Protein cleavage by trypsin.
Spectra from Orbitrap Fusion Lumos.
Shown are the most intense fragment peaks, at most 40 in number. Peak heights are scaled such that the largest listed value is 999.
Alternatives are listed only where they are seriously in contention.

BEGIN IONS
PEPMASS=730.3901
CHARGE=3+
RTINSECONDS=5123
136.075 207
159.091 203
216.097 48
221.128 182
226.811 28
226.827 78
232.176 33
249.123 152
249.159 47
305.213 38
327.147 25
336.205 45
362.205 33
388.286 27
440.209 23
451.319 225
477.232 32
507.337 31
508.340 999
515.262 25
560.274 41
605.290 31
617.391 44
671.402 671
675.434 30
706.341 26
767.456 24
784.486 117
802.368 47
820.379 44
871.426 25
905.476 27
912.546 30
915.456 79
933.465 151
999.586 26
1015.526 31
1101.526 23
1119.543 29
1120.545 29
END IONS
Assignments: {"136.075": "imm. Y", "159.091": "imm. W", "216.097": "TGG internal", "221.128": "a2", "249.123": "b2", "305.213": "whole tag", "336.205": "y3^2+", "362.205": "b3", "451.319": "y1", "477.232": "b4", "508.340": "y2", "605.290": "b5", "671.402": "y3", "706.341": "b6", "767.456": "y4-17", "784.486": "y4", "802.368": "b8-18", "820.379": "b8", "905.476": "y15-18^2+", "912.546": "y6", "915.456": "b9-18", "933.465": "b9", "1101.526": "b10-18", "1119.543": "b10", "1120.545": "b10 13C"}
Ranked matches:
#1 TFLDQTGGLWASGALYGK(tmtpro) | 99%
Calculated mass: 2188.1489 Da
Matched intensity: 87%
Bond coverage: 13 of 17
Observed mass: 2188.148 Da
Order not fixed by the main ion series: T1-F2, A11-S12, G13-A14